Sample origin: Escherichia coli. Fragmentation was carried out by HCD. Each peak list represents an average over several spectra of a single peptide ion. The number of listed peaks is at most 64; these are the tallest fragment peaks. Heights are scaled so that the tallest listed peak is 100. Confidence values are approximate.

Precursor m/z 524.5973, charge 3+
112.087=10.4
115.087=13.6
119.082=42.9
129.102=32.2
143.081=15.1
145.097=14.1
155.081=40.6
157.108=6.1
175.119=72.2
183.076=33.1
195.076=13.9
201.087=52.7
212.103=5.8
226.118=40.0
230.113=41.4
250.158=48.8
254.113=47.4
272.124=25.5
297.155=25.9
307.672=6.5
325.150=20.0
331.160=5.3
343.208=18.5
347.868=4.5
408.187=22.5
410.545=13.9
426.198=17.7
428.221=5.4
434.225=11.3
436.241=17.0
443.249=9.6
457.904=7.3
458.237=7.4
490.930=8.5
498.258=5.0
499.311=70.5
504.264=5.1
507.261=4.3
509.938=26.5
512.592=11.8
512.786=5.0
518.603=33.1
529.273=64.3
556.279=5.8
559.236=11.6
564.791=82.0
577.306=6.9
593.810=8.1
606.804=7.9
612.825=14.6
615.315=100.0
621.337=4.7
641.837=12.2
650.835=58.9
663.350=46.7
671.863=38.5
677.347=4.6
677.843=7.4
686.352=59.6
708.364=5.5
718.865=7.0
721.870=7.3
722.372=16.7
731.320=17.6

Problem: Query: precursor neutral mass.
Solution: The neutral mass is 1570.770 Da, from (m/z − 1.00728) × 3.

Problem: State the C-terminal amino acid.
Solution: That is arginine (R).

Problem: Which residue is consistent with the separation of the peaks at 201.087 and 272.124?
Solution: Gap: 71.037 | Match: alanine (A) | Residue mass: 71.037

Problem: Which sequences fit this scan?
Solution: {"EAAATAGEKEDAPRR": 0.99}

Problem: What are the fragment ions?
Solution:
y1: 175.119
y4: 499.311
y4++: 250.158
y5++: 307.672
y7++: 436.241
y9++: 529.273
y10++: 564.791
y11++: 615.315
y12++: 650.835
y12+++: 434.225
y13++: 686.352
y13+++: 457.904
y14++: 721.870
b2: 201.087
b3: 272.124
y1-H2O: 157.108
y10-NH3++: 556.279
y11-NH3++: 606.804
y13-H2O++: 677.347
y13-NH3++: 677.843
b2-H2O: 183.076
b3-H2O: 254.113
b4-H2O: 325.150
b5-H2O: 426.198
internal AA-CO: 115.087
internal AA: 143.081
internal TAG-H2O: 212.103
internal TAG: 230.113
immonium R-NH3: 112.087
y13+++ iso1: 458.237